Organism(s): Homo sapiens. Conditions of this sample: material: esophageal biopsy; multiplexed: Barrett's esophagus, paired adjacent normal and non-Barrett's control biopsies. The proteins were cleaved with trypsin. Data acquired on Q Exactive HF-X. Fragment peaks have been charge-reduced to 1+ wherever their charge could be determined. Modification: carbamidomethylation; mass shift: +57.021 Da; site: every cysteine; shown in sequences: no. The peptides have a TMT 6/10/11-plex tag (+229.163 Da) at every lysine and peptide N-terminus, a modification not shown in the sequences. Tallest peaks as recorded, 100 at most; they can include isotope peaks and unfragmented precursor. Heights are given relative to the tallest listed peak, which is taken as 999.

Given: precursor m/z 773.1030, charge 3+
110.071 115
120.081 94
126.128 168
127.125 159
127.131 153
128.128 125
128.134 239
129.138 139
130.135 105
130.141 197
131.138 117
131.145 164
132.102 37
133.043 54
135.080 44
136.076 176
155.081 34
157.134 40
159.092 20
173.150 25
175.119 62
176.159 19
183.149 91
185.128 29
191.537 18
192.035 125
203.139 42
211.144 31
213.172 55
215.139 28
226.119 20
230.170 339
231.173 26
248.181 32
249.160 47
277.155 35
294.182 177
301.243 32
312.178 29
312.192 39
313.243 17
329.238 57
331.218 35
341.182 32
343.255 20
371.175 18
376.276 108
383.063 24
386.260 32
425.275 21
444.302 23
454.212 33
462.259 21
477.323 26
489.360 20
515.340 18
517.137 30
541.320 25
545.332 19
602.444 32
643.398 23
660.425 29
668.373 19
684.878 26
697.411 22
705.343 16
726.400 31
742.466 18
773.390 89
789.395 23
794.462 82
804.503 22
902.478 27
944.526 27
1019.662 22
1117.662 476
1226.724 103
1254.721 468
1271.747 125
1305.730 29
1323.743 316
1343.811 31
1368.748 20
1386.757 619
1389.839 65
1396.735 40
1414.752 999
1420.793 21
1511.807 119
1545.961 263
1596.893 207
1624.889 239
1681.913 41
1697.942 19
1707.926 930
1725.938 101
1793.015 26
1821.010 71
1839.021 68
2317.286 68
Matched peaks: 132.102 = y(1) +L, 203.139 = y(2) +A, 1117.662 = b(7), 1254.721 = b(8) +H, 1414.752 = b(9) +C, 1511.807 = b(10) +P, 1624.889 = b(11) +I, 1725.938 = b(12) +T, 1839.021 = b(13) +L, 185.128 = y(2)-H2O, 1396.735 = b(9)-H2O, 1707.926 = b(12)-H2O, 1821.010 = b(13)-H2O, 1226.724 = a(8), 1386.757 = a(9), 1596.893 = a(11), 1697.942 = a(12), 2317.286 = p, 183.149 = internal-PI-CO, 211.144 = internal-PI, 215.139 = internal-IT, 249.160 = internal-LY-CO, 277.155 = internal-LY, 294.182 = internal-PIT-H2O, 312.192 = internal-PIT, 371.175 = internal-CPI, 425.275 = internal-PITL, 110.071 = imm. H, 133.043 = imm. C(cam), 136.076 = imm. Y, 230.170 = whole tag, 126.128 = reporter ion, 127.125 = reporter ion, 127.131 = reporter ion, 128.128 = reporter ion, 128.134 = reporter ion, 129.138 = reporter ion, 130.135 = reporter ion, 130.141 = reporter ion, 131.138 = reporter ion, 131.145 = reporter ion, 231.173 = whole tag isotope
Peptide call: SKALGSDHCPITLYLAL (confidence 99%)
Molecular formula: C99[13C]8H175N23[15N]2O29S | Share of listed intensity explained: 74% | Bonds covered: 9 of 16 | Protein's organism: Homo sapiens | Precursor neutral mass: 2316.287 Da | Residues whose order the peaks leave open: S1-D7, Y14-L15